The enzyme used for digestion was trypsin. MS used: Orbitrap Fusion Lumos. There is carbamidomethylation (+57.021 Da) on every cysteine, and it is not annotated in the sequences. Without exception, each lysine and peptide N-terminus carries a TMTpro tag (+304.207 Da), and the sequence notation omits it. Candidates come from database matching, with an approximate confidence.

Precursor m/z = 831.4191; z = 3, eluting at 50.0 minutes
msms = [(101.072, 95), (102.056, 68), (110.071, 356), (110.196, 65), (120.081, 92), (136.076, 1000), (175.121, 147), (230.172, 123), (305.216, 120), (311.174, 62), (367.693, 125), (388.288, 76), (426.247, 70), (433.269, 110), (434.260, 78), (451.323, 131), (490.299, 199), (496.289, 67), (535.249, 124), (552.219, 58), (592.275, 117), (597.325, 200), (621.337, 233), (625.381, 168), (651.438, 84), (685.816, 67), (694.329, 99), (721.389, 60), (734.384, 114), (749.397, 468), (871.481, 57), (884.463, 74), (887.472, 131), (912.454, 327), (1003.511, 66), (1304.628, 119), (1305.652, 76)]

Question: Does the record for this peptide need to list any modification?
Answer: None.

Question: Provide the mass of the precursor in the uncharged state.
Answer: Multiplying (m/z − 1.00728) by 3 gives a neutral mass of 2491.235 Da.

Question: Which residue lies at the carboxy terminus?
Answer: R = arginine.

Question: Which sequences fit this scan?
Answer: QGMQYYLSSQDFDSLLHR
Match probability: 99%

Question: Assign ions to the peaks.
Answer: 101.072 imm(Q); 110.071 imm(H); 120.081 imm(F); 136.076 imm(Y); 175.121 y(1); 305.216 cleaved tag; 433.269 b(1); 490.299 b(2); 621.337 b(3); 625.381 y(5); 749.397 b(4); 884.463 a(5); 887.472 y(7); 912.454 b(5); 1304.628 y(11)

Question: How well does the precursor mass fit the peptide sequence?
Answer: The expected m/z is 831.4115, making the error +9.1 ppm.

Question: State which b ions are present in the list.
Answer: b1, b2, b3, b4 and b5.

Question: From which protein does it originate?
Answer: Mitochondrial ubiquitin ligase activator of NFKB 1 (Mul1, Q8VCM5), residues 215 to 232.

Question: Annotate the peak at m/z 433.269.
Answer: The peak at m/z 433.269 is the ion b(1), which here means the first residue (Q), charge 1+.